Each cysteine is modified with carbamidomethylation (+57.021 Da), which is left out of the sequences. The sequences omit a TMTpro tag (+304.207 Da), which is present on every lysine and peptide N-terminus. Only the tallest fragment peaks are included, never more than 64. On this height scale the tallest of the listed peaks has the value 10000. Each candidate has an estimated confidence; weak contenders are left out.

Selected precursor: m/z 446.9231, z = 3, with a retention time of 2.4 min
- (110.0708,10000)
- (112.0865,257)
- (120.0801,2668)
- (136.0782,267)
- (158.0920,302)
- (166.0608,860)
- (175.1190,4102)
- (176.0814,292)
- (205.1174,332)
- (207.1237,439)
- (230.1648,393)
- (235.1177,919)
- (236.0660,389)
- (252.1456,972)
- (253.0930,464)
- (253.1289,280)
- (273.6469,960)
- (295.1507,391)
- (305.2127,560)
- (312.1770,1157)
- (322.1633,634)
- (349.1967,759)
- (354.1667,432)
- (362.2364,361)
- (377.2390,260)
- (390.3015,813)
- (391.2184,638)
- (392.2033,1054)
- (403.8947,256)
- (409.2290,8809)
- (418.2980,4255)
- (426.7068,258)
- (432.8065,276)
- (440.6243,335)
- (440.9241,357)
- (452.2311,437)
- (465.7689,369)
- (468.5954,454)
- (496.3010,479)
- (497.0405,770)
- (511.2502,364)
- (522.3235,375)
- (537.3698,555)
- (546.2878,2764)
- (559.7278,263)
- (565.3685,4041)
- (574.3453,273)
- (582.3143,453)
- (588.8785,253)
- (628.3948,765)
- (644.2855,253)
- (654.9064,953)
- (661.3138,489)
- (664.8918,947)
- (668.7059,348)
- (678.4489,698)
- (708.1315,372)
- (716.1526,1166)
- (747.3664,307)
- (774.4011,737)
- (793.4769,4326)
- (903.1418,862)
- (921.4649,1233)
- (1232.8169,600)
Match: LFLDHPHR - 99%
PTMs: only the fixed ones
Calculated monoisotopic mass: 1337.7529 Da
Error: -4.0 ppm
Intensity explained: 76%
Organism: Homo sapiens
Observed mass: 1337.747 Da
Stretches of unproven order: none
Fragment ions: Imm-H 110.0708, Imm-R-NH3 112.0865, Imm-F 120.0801, y1-NH3 158.0920, y1 175.1190, y3^2 205.1174, internal HP-CO 207.1237, internal HP 235.1177, internal DH 253.0930, y4^2 273.6469, y2-NH3 295.1507, intact tag 305.2127, y2 312.1770, a1 390.3015, y3-H2O 391.2184, y3-NH3 392.2033, y3 409.2290, b1 418.2980, precursor-H2O^3 440.9241, y7-H2O^2 452.2311, b5^2 465.7689, a2 537.3698, y4 546.2878, b2 565.3685, y5-NH3 644.2855, y5 661.3138, b3 678.4489, y6 774.4011, b4 793.4769, y7 921.4649

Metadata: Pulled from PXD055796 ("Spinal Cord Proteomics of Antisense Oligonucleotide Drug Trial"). Species of origin: Homo sapiens. The sample: run type: fraction series; material: spinal cord tissue; extract: high-pH reversed-phase peptide fraction; fraction: 05. Proteins were subjected to digestion with trypsin. The instrument in this experiment was Orbitrap Astral; ions were fragmented by HCD.